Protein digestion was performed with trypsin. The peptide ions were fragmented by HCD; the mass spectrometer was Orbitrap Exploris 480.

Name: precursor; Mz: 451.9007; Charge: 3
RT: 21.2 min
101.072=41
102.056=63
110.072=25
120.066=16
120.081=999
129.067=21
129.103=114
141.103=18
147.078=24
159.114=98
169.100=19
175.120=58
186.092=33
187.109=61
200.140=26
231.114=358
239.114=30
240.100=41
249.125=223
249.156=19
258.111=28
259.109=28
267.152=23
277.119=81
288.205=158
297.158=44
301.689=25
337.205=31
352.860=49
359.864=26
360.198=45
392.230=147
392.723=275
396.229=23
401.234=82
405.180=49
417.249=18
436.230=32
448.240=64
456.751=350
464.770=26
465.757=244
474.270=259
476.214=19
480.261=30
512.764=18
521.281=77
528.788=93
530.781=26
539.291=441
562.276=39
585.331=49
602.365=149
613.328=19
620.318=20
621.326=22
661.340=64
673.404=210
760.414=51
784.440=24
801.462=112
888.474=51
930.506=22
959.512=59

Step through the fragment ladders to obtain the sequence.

The precursor appears at m/z 451.9007 with charge 3+; its neutral mass is 1352.680 Da.

y series, reading in from the C-terminus, initial value water plus a proton (19.018):
y1 175.120: +156.102 = R
y2 288.205: +113.085 = L/I
y3 417.249: +129.044 = E
y4 474.270: +57.021 = G
y5 602.365: +128.095 = K
y6 673.404: +71.039 = A
y7 801.462: +128.058 = Q
y8 930.506: +129.044 = E
From the last y ion up to MH+: 423.18 = residues left unassigned

The steps fix [423.18]EQAKGELR, where a mass stands for residues that they leave open. Any L could be I.

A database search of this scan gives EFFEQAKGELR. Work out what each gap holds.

- EFF: calculated 423.179, observed 423.18
Whole peptide: calculated 1352.672 Da, measured 1352.680.

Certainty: 0.99
Assignments: 101.072 immonium Q; 102.056 a1; 120.081 immonium F; 175.120 y1; 200.140 int(AK); 240.100 int(EQ-H2O); 249.125 a2; 258.111 int(EQ); 259.109 b2-H2O; 277.119 b2; 288.205 y2; 301.689 y5^2+; 337.205 y6^2+; 359.864 y9^3+; 392.230 y7-H2O^2+; 392.723 y7-NH3^2+; 401.234 y7^2+; 405.180 int(FEQ); 417.249 y3; 456.751 y8-H2O^2+; 465.757 y8^2+; 474.270 y4; 476.214 int(FEQA); 530.781 y9-NH3^2+; 539.291 y9^2+; 602.365 y5; 673.404 y6; 784.440 y7-NH3; 801.462 y7; 930.506 y8
Another precursor seems to contribute: SVLPAQVVSHYR (3+), giving 187.109 b2; 562.276 y4; 760.414 y6; 888.474 y7; 959.512 y8